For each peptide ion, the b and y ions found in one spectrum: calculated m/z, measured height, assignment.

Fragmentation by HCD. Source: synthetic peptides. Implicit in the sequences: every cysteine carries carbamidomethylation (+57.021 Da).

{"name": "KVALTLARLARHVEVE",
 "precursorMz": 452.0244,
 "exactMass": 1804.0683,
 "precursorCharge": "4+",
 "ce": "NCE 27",
 "x": [148.0604, 228.1707, 247.1288, 444.2859, 477.3087, 520.3229, 526.6423, 553.3456, 559.6650, 590.3333, 697.3992, 753.9412, 779.9807],
 "I": [0.44, 0.03, 0.12, 0.04, 0.06, 1.00, 0.02, 0.66, 0.02, 0.02, 0.03, 0.02, 0.11],
 "annotation": ["y1", "b2", "y2", "b12^3", "b13^3", "b14^3", "y14^3", "b15^3", "y15^3", "y10^2", "y12^2", "y13^2", "b14^2"]}

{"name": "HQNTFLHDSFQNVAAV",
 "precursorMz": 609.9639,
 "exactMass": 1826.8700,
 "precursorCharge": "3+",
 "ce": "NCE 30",
 "x": [118.0863, 189.1234, 260.1605, 266.1248, 380.1677, 439.7170, 481.2154, 497.2305, 540.7465, 614.2807, 628.2838, 678.3100, 735.3315, 741.3679, 784.8657, 820.3842, 855.9028, 878.4268, 993.4537, 1227.5542],
 "I": [0.18, 0.26, 0.03, 0.05, 0.01, 0.01, 0.02, 0.03, 0.10, 0.18, 0.02, 0.46, 1.00, 0.05, 0.26, 0.12, 0.03, 0.02, 0.02, 0.01],
 "annotation": ["y1", "y2", "y3", "b2", "b3", "b7^2", "b4", "b8^2", "b9^2", "b10^2", "b5", "b11^2", "b12^2", "b6", "b13^2", "b14^2", "b15^2", "b7", "b8", "b10"]}

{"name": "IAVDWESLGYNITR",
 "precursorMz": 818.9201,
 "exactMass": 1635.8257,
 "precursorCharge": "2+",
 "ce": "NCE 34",
 "x": [175.1190, 185.1284, 276.1666, 284.1969, 389.2507, 399.2238, 503.2936, 585.3031, 666.3569, 714.3457, 723.3784, 801.3777, 836.4625, 923.4945, 1052.5371, 1238.6165, 1353.6433, 1452.7118, 1523.7489],
 "I": [0.20, 0.88, 0.14, 0.07, 0.07, 0.15, 0.17, 0.03, 0.15, 0.03, 0.85, 0.02, 0.31, 1.00, 0.71, 0.49, 0.55, 0.15, 0.06],
 "annotation": ["y1", "b2", "y2", "b3", "y3", "b4", "y4", "b5", "y5", "b6", "y6", "b7", "y7", "y8", "y9", "y10", "y11", "y12", "y13"]}

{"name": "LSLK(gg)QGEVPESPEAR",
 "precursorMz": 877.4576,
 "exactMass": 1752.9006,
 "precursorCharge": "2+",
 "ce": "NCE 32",
 "x": [175.1190, 201.1234, 246.1561, 472.2514, 556.3453, 559.2834, 684.4039, 688.3260, 720.8575, 785.3788, 870.4680, 884.4472, 969.5364, 1013.4898, 1070.5112, 1198.5698, 1440.7078],
 "I": [0.06, 0.03, 0.10, 0.12, 0.09, 0.20, 0.04, 0.03, 0.04, 1.00, 0.04, 0.24, 0.07, 0.09, 0.63, 0.42, 0.05],
 "annotation": ["y1", "b2", "y2", "y4", "b4", "y5", "b5", "y6", "y12^2", "y7", "b7", "y8", "b8", "y9", "y10", "y11", "y12"]}

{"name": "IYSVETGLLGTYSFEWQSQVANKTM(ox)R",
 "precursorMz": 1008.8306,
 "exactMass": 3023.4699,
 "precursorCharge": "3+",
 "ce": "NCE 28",
 "x": [175.1190, 277.1547, 364.1867, 423.2020, 665.3399, 736.3770, 750.3668, 835.4454, 863.4509, 864.4121, 945.9438, 963.5040, 996.4677, 1024.9784, 1050.5360, 1081.5204, 1138.0624, 1166.5731, 1178.5946, 1217.0970, 1281.6183, 1301.6448, 1364.6740, 1374.6685, 1493.7166],
 "I": [0.12, 0.43, 0.34, 0.12, 0.19, 0.19, 0.11, 0.22, 0.10, 0.12, 0.07, 0.09, 0.21, 1.00, 0.36, 0.55, 0.19, 0.43, 0.19, 0.46, 0.29, 0.10, 0.23, 0.38, 0.09],
 "annotation": ["y1", "b2", "b3", "y3", "y5", "y6", "b7", "y7", "b8", "y14^2", "y15^2", "y8", "y16^2", "y17^2", "y9", "y18^2", "y19^2", "y20^2", "y10", "y21^2", "y22^2", "b23^2", "y11", "y24^2", "y12"]}